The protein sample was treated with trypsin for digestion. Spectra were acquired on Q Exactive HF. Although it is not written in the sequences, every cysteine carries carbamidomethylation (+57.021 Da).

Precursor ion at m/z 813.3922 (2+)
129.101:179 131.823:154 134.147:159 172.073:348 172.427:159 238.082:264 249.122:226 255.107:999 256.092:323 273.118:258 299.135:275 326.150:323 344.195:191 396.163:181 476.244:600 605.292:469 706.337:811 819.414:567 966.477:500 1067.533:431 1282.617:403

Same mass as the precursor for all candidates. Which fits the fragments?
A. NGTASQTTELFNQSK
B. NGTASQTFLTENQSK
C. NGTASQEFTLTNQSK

B - NGTASQTFLTENQSK. Series b and y, matched ions: 6 for A, 9 for B and 5 for C.

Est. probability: 0.99
Marked peaks:
y4: 476.24
y5: 605.29
y6: 706.34
y7: 819.41
y8: 966.48
y9: 1067.53
y11: 1282.62
b2: 172.07
b3: 273.12
y1-H2O: 129.10
y3-H2O: 344.20
b3-H2O: 255.11
b3-NH3: 256.09
b4-H2O: 326.15
int(TF): 249.12